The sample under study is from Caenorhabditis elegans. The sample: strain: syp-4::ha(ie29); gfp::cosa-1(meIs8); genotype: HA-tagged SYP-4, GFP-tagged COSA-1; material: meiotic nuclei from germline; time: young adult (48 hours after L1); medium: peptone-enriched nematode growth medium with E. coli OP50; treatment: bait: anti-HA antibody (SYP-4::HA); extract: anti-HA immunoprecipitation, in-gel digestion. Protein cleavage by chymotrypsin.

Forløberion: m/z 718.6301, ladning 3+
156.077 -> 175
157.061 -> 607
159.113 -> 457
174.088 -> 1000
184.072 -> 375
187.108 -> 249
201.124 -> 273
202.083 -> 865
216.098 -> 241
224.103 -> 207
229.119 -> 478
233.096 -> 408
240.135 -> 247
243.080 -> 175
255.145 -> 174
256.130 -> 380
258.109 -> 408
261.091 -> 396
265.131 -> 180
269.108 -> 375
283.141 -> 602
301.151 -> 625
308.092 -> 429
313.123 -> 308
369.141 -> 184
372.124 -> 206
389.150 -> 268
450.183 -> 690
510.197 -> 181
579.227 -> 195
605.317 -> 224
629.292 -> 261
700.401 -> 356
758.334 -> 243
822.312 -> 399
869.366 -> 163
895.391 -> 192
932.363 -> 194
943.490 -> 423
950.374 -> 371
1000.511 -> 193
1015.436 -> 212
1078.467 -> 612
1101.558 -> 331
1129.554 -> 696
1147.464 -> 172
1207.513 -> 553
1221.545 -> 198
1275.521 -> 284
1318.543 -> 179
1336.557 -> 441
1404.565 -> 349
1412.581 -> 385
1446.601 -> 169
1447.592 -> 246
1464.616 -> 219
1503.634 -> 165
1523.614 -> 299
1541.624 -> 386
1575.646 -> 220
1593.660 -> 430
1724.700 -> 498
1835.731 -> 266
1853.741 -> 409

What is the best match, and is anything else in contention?
  NSVEMEQEEKQDQEHMY [high]

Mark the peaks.
y2 +MY = 313.123, y3 +H = 450.183, y4 +E = 579.227, y6 +DQ = 822.312, y7 +Q = 950.374, y8 +K = 1078.467, y9 +E = 1207.513, y10 +E = 1336.557, y11 +Q = 1464.616, y12 +E = 1593.660, y13 +M = 1724.700, y14 +E = 1853.741, b2 +NS = 202.083, b3 +V = 301.151, b12 = 1447.592, y7-H2O = 932.363, y10-H2O = 1318.543, y11-H2O = 1446.601, y14-H2O = 1835.731, b2-H2O = 184.072, b3-H2O = 283.141, a2 = 174.088, internal-SV-CO = 159.113, internal-SV = 187.108, internal-VE-CO = 201.124, internal-VE = 229.119, internal-EM-CO = 233.096, internal-EM-H2O = 243.080, internal-EQ = 258.109, internal-EM = 261.091, internal-HM = 269.108, internal-MEQ = 389.150, internal-DQEH = 510.197

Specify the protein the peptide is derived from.
sulfite oxidase (suox-1, Q9XTQ8), residues 466 to 482.

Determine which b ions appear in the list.
b2, b3 and b12.

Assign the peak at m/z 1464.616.
m/z 1464.616: y11, the last 11 residues (QEEKQDQEHMY), charge 1+.